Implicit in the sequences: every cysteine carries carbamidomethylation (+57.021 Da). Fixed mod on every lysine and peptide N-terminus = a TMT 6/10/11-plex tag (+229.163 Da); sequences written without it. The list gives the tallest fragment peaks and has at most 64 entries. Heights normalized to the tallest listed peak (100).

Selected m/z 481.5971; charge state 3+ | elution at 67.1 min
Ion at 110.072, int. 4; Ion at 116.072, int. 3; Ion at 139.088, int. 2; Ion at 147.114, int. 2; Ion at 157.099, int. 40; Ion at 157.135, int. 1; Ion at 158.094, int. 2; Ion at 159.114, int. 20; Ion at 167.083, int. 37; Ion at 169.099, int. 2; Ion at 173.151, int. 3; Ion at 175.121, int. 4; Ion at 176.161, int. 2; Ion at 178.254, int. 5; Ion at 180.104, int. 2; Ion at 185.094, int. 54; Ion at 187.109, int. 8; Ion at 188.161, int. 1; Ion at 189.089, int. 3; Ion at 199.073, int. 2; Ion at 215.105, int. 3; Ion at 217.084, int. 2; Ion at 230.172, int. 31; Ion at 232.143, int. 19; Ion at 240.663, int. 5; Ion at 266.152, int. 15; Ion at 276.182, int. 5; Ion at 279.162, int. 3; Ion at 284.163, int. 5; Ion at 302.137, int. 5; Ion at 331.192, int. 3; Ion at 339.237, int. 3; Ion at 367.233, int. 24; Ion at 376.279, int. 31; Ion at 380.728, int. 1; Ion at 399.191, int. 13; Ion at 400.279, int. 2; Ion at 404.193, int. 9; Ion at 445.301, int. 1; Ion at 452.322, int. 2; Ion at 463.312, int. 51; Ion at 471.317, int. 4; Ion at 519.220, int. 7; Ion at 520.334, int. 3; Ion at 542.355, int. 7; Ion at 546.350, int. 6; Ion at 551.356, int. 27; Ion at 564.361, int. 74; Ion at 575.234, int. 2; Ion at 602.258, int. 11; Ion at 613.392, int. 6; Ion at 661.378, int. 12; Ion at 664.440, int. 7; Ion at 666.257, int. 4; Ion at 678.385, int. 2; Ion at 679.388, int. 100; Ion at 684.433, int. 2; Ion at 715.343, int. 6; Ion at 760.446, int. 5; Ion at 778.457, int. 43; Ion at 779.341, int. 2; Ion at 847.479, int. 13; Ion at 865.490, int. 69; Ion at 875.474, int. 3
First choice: HIAIIM(ox)DGN(deam)GR
Assignment confidence: 85%
Also possible: none
Modifications: oxidation on M6 and deamidation on N9
Chemical formula: C58[13C]4H104N17[15N]O19S
Error: +10.0 ppm
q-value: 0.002
Protein's organism: Desulfitobacterium hafniense
Neutral mass: 1441.769 Da
Residues whose order the peaks leave open: G8-N9
Assignments: {"110.072": "Imm-H", "158.094": "y1-NH3+", "175.121": "y1+", "230.172": "tag ion", "232.143": "y2+", "240.663": "b2++", "276.182": "b3++", "339.237": "a1+", "367.233": "b1+", "404.193": "y4+", "452.322": "a2+", "519.220": "y5+", "551.356": "b3+", "602.258": "y6-CH4SO+", "664.440": "b4+", "666.257": "y6+", "715.343": "y7-CH4SO+", "779.341": "y7+"}

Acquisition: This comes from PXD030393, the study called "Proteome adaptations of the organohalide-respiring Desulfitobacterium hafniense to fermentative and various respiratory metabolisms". The sample comes from Desulfitobacterium hafniense DCB-2. The sample: strain: DCB-2; material: cells; extract: OFF-Gel peptide fraction; fraction: 04. Digestion protease: trypsin. Precursors were fragmented using HCD; instrument: Orbitrap Fusion Lumos.